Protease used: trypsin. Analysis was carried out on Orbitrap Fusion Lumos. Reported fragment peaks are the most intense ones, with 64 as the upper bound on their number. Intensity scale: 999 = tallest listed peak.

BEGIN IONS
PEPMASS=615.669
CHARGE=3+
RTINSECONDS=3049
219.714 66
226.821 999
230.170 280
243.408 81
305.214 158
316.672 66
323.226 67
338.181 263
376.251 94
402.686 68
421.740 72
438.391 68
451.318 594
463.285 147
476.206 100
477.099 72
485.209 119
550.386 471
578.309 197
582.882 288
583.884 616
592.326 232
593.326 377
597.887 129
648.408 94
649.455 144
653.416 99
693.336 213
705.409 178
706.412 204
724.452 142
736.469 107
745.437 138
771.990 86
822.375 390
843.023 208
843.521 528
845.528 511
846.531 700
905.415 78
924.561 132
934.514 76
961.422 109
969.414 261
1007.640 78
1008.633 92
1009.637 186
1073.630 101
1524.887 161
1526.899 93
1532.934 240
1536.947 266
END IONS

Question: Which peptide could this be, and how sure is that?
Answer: {"[TMTpro]-GTDDEM[Oxidation]VQVVK[TMTpro]": "99%"}

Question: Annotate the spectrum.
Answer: 451.32: y1 | 550.39: y2 | 822.38: b5 | 969.41: b6 | 693.34: b4 | 578.31: b3 | 305.21: whole tag | 463.29: b2 | 649.46: y3 | 905.42: b6-CH4SO

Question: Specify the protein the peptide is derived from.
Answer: Putative amidase (Bd2708, Q6MJR1), residues 285 to 295.

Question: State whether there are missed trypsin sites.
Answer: No missed sites.

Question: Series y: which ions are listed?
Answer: y1, y2 and y3.